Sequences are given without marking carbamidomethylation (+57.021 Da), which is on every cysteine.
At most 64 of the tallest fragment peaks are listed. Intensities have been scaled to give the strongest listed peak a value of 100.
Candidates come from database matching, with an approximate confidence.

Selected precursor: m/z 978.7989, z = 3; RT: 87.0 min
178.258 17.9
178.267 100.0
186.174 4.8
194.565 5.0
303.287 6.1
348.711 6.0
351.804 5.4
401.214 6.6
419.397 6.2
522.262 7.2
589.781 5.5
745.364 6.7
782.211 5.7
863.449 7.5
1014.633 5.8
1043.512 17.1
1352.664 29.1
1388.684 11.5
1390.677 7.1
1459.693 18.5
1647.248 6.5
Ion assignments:
401.21 y3+ +PER
1043.51 y9+
522.26 y9++
1388.68 y12+ +PTF
Peptide: YLGDTSVEPDPLQMPTFPPDYGLPER (tentative, 60%); something unlisted (tentative, 40%)
Precursor neutral mass: 2933.375 Da

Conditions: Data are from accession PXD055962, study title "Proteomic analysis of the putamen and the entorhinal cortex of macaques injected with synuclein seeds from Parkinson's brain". Sample conditions: organism: Papio (baboon). Digestion of the proteins employed trypsin. Precursors were fragmented using HCD; instrument: Orbitrap Fusion Lumos.